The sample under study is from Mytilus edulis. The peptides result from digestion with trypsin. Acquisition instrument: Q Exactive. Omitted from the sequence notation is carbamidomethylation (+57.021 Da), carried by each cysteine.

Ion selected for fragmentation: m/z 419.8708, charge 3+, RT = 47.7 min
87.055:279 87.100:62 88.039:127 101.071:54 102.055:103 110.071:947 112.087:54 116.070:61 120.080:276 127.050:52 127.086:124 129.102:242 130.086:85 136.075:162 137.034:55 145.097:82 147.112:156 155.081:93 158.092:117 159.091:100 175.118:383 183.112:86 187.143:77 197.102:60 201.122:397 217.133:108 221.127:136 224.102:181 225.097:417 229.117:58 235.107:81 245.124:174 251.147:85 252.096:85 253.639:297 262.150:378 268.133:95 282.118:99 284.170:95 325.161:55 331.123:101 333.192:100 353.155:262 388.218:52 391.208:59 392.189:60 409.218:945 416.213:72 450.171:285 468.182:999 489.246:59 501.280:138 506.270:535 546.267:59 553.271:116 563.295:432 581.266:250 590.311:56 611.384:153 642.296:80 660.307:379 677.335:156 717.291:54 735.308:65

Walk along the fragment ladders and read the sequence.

The uncharged mass of the precursor at m/z 419.8708 (3+) is 1256.591 Da.

Take water plus a proton (19.018) as the start and read the y series from the C-terminus:
y1 175.118: +156.100 = R
y2 262.150: +87.032 = S
y3 409.218: +147.068 = F
y4 506.270: +97.052 = P
y5 563.295: +57.025 = G
y6 677.335: +114.040 = N
End of the y ladder to MH+: 580.26 = a gap that this step does not resolve

b series (read from the N-terminus; start 1.007, a proton):
b2 225.097: +224.090 = a gap that could be H + S
b3 282.118: +57.021 = G
b4 353.155: +71.037 = A
b5 468.182: +115.027 = D
b6 581.266: +113.084 = L/I

The steps fix <gap 224.090>GADLNGPFSR, where a mass stands for residues that they leave open. I and L are not distinguished.

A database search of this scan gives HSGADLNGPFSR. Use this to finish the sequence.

224.090 Da is HS, whose residues add up to 224.091.
Total: 1256.590 Da calculated, 1256.591 Da from the precursor.

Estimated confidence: 99%
Peak assignments:
  87.055 Imm-N
  88.039 Imm-D
  110.071 Imm-H
  112.087 Imm-R-NH3
  120.080 Imm-F
  127.086 internal GP-CO
  155.081 internal GP
  158.092 y1-NH3
  175.118 y1
  197.102 a2
  201.122 internal DL-CO
  225.097 b2
  229.117 internal DL
  235.107 internal FS
  245.124 y2-NH3
  253.639 y4 2+
  262.150 y2
  282.118 b3
  325.161 a4
  331.123 internal SGAD
  353.155 b4
  391.208 y3-H2O
  392.189 y3-NH3
  409.218 y3
  450.171 b5-H2O
  468.182 b5
  489.246 y4-NH3
  506.270 y4
  546.267 y5-NH3
  553.271 a6
  563.295 y5
  581.266 b6
  660.307 y6-NH3
  677.335 y6
  735.308 b8-NH3